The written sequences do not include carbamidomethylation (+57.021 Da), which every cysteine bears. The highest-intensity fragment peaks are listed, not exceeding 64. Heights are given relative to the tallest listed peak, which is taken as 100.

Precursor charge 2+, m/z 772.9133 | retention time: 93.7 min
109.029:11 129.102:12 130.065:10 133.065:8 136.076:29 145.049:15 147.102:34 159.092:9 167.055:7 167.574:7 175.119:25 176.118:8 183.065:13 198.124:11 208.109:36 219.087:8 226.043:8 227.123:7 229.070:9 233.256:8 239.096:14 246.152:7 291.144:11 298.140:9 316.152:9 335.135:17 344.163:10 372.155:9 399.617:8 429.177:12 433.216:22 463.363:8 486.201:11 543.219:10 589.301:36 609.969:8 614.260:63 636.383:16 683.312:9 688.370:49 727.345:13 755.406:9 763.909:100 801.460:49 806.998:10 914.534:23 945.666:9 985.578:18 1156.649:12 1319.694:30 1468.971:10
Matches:
1) QPYGNALLVGVGGSGR [0.99]
Modifications: none
Calculated mass: 1543.8107 Da
Matched intensity: 63%
Bond coverage: 9 of 15
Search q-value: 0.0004
Source protein: Dynein axonemal heavy chain 7 (CHLRE_05g244250v5, A0A2K3DSC5)
Organism: Chlamydomonas reinhardtii
Observed mass: 1543.812 Da
Order not shown by the fragments: Q1-P2, G4-N5, G10-V11, G12-G15
What each peak is:
109.029 11 n/a
129.102 12 n/a
130.065 10 n/a
133.065 8 n/a
136.076 29 imm Y
145.049 15 n/a
147.102 34 n/a
159.092 9 n/a
167.055 7 n/a
167.574 7 n/a
175.119 25 y1
176.118 8 n/a
183.065 13 n/a
198.124 11 a2
208.109 36 b2-H2O
219.087 8 n/a
226.043 8 n/a
227.123 7 n/a
229.070 9 n/a
233.256 8 n/a
239.096 14 n/a
246.152 7 n/a
291.144 11 n/a
298.140 9 n/a
316.152 9 n/a
335.135 17 internal YGN
344.163 10 n/a
372.155 9 b3-NH3
399.617 8 n/a
429.177 12 b4-NH3
433.216 22 y5
463.363 8 n/a
486.201 11 n/a
543.219 10 b5-NH3
589.301 36 y7
609.969 8 n/a
614.260 63 b6-NH3
636.383 16 n/a
683.312 9 n/a
688.370 49 y8
727.345 13 b7-NH3
755.406 9 n/a
763.909 100 p-H2O 2+
801.460 49 y9
806.998 10 n/a
914.534 23 y10
945.666 9 n/a
985.578 18 y11
1156.649 12 y13
1319.694 30 y14
1468.971 10 n/a

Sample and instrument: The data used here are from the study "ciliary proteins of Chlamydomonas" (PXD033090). Source organism: Chlamydomonas reinhardtii. Cilia isolated by pH shock deciliation and sucrose gradient; RIPA lysis, acetone precipitation, reduction/alkylation, trypsin digestion in SDC; nano-LC C18 (EASY-nLC1200) on Q Exactive HF-X, DDA top 20 HCD; label-free quantification. Experimental condition: strain: 21gr (CC-1690, mt+); genotype: wild type; material: cilia. Proteins were cut into peptides with trypsin. Fragmentation technique: HCD.